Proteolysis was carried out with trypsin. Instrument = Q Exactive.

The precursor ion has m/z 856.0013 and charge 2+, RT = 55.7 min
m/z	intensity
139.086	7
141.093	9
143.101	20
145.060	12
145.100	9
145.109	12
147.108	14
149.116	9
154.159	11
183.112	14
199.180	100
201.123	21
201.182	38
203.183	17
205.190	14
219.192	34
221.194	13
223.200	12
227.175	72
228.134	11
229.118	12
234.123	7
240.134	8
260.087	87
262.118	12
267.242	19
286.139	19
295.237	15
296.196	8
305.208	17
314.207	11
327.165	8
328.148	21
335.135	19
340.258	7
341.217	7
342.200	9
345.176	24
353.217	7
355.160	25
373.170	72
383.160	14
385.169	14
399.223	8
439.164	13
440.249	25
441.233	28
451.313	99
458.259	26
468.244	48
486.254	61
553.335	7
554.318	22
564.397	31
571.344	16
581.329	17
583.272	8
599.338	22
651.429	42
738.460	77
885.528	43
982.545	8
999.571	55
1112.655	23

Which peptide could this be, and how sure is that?
LLSGDLLNFSSLK(itraq8)
P(correct): 99%

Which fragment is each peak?
a2 199.18 | y1 451.31 | SGD internal 260.09 | y4 738.46 | b2 227.18 | LSGD internal 373.17 | b5 486.25 | y6 999.57 | b5-H2O 468.24 | y5 885.53 | y3 651.43 | y2 564.40 | a5 458.26 | y7 1112.66 | b6 599.34 | LS internal 201.12 | GDL internal 286.14 | b6-H2O 581.33 | tag ion 305.21 | a6 571.34 | LS-H2O internal 183.11 | SG internal 145.06 | DL internal 229.12 | NF internal 262.12 | LN internal 228.13 | b3 314.21 | DLL internal 342.20 | y6-NH3 982.55 | b3-H2O 296.20 | GDLL internal 399.22 | NF-CO internal 234.12 | b4-H2O 353.22 | LLN internal 341.22

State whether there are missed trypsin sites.
No missed cleavages.

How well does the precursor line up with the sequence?
With a calculated m/z of 856.0008, the error comes to +0.6 ppm.